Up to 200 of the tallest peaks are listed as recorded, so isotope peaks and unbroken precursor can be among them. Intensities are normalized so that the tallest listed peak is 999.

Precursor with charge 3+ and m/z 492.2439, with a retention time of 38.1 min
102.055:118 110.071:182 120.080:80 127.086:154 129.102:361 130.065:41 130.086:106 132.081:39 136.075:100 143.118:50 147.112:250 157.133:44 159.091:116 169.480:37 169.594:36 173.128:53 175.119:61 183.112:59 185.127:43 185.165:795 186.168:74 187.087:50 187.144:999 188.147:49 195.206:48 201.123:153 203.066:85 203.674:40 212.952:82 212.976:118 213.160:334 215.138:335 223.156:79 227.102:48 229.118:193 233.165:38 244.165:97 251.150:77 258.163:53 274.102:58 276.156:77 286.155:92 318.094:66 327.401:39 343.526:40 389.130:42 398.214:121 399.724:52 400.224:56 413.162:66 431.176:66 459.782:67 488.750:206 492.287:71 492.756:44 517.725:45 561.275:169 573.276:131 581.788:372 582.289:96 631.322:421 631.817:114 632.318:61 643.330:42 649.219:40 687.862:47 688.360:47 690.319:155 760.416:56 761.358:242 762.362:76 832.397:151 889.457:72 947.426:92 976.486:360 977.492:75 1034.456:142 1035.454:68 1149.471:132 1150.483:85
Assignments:
| m/z | ion |
|---|---|
| 102.055 | imm E |
| 110.071 | imm H |
| 129.102 | y1-H2O+ |
| 130.086 | y1-NH3+ |
| 136.075 | imm Y |
| 147.112 | y1+ |
| 185.165 | a2+ |
| 186.168 | a2+ iso1 |
| 213.160 | b2+ |
| 274.102 | int SDA |
| 318.094 | int DSD |
| 389.130 | int DSDA |
| 398.214 | y4+ |
| 431.176 | int LDSD |
| 517.725 | y10++ |
| 561.275 | y5+ |
| 643.330 | b6+ |
| 690.319 | y6+ |
| 761.358 | y7+ |
| 762.362 | y7+ iso1 |
| 832.397 | y8+ |
| 947.426 | y9+ |
| 1034.456 | y10+ |
| 1035.454 | y10+ iso1 |
| 1149.471 | y11+ |
| 1150.483 | y11+ iso1 |
Shortlist:
1. IVLDSDAAEYGGHK 0.99
Molecular formula: C64H99N17O23; Monoisotopic mass: 1473.7100 Da; Precursor error: -0.1 ppm; Cleavages seen: 10 of 13; Neutral mass: 1473.710 Da; Order not shown by the fragments: I1-V2, G11-H13

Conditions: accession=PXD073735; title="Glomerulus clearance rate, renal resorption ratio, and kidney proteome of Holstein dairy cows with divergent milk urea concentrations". Taxonomy: Bos taurus. The sample: strain: German Holstein; material: kidney cortex and medulla; medium: total mixed ration, 15% crude protein. Digested with trypsin. Spectrometer: Q Exactive HF.